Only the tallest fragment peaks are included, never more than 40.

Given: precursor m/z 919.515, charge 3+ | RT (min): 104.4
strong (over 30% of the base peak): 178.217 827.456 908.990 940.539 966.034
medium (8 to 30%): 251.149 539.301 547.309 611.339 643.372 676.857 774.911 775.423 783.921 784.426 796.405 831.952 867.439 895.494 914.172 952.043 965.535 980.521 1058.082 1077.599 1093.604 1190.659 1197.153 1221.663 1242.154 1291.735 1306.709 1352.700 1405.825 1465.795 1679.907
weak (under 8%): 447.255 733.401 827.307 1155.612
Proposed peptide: RWLPAGDALLQMITIHLPSPVTAQK (prob. 99%)
Modifications: none; Chemical formula: C126H206N34O33S; Theoretical neutral mass: 2755.5207 Da; Explained intensity: 76%; Bond coverage: 13 of 24
Ion assignments:
internal IH	251.149
y4	447.255
y10^2+	539.301
b10^2+	547.309
b11^2+	611.339
y6	643.372
b12^2+	676.857
b13^2+	733.401
b14-18^2+	774.911
b14^2+	783.921
b14^2+ iso1	784.426
b7	796.405
y8	827.456
b15-17^2+	831.952
b8	867.439
b16^2+	908.990
y9	940.539
b17^2+	965.535
b17^2+ iso1	966.034
b9	980.521
y20-18^2+	1058.082
y10	1077.599
b10	1093.604
b22-18^2+	1197.153
b11	1221.663
y12	1291.735
b12	1352.700
b13	1465.795
b15	1679.907

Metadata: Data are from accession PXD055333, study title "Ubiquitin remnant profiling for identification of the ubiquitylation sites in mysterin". The biological material was derived from Homo sapiens. Sample details: strain: HEK293T; material: cells; genotype: mysterin RING finger and ATPase mutant (H4014N/K2426A/K2775A) overexpression; extract: K-ε-GG ubiquitin remnant peptide enrichment. The peptides come from proteins digested with trypsin. Acquisition details: instrument Orbitrap Fusion Lumos, fragmentation HCD.